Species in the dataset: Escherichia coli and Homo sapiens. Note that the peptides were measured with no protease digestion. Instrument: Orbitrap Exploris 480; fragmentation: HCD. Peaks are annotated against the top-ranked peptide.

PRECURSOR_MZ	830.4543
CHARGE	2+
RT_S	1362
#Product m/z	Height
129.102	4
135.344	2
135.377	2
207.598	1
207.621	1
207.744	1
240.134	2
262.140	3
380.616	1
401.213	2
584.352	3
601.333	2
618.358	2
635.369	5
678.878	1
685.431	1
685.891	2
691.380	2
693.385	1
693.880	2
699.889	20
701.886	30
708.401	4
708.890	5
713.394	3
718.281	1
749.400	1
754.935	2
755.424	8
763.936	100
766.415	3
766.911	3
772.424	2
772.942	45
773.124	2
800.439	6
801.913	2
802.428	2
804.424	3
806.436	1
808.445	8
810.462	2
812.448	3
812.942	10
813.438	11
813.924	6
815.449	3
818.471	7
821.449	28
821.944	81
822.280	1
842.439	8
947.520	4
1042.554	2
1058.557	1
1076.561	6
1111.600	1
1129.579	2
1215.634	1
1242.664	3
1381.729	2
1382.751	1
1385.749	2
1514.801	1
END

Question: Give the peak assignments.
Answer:
* 763.94 = b13 2+
* 821.94 = precursor-NH3 2+
* 701.89 = y12 2+
* 821.45 = precursor-H2O 2+
* 699.89 = b12 2+
* 842.44 = b7
* 755.42 = b13-NH3 2+
* 818.47 = y7
* 1076.56 = y9
* 947.52 = y8
* 262.14 = y2
* 1242.66 = b11
* 584.35 = b5
* 713.39 = b6
* 766.91 = y13 2+ iso1
* 766.42 = y13 2+
* 1042.55 = b9
* 691.38 = b12-NH3 2+
* 618.36 = y5
* 1381.73 = b12-NH3
* 601.33 = y5-NH3
* 240.13 = b2-H2O
* 401.21 = y3-NH3
* 1129.58 = b10
* 1385.75 = y12-NH3
* 754.94 = b13-H2O 2+
* 1215.63 = y10-NH3
* 1058.56 = y9-H2O

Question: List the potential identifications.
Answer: KEGIREETVSLRKD (almost certain)

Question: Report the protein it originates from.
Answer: Proteasome subunit beta type-1 (PSMB1, P20618, Homo sapiens), residues 228 to 241.

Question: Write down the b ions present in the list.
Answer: b5, b6, b7, b9, b10, b11, b12 and b13.